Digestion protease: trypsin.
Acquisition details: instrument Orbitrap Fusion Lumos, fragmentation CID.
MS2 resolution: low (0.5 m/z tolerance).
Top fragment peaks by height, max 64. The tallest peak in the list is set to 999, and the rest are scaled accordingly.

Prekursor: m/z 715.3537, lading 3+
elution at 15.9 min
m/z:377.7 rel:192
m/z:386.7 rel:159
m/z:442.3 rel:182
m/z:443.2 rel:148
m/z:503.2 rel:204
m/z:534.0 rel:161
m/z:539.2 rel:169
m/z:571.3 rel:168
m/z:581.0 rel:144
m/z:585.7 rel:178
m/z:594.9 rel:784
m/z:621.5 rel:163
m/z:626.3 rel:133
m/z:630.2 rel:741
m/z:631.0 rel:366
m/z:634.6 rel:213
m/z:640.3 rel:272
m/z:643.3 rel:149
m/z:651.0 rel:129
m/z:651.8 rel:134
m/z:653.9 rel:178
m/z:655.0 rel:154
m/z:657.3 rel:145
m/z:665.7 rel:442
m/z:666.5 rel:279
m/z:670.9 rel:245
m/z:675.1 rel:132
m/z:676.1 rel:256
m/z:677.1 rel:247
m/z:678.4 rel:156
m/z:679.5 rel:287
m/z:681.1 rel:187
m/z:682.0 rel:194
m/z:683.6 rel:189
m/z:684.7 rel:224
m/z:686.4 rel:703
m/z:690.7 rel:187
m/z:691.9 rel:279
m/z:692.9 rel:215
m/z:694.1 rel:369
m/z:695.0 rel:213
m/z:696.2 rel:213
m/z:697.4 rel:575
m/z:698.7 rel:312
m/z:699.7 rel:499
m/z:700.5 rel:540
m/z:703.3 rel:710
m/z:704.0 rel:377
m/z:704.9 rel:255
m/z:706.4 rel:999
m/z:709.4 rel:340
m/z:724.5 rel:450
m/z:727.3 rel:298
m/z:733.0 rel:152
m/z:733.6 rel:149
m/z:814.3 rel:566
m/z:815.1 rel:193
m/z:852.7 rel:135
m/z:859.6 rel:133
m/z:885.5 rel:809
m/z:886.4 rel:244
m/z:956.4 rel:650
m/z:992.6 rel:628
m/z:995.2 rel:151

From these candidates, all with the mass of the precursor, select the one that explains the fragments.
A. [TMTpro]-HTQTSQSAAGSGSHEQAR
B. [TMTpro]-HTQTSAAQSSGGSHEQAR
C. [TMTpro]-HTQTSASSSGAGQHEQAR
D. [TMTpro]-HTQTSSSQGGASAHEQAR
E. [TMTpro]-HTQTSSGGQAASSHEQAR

It's E: [TMTpro]-HTQTSSGGQAASSHEQAR. The counts of b and y ions that match are 12 for A, 12 for B, 9 for C, 10 for D and 18 for E.

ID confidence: very high, 99%
Fragment ions: 503.2 y4; 640.3 y5; 727.3 y6; 814.3 y7; 885.5 y8; 956.4 y9; 571.3 y11++; 643.3 y13++; 442.3 b1; 386.7 b4++; 594.9 b9++; 630.2 b10++; 665.7 b11++; 621.5 b10-H2O++; 700.5 b12-H2O++; 815.1 y7 isotope; 886.4 y8 isotope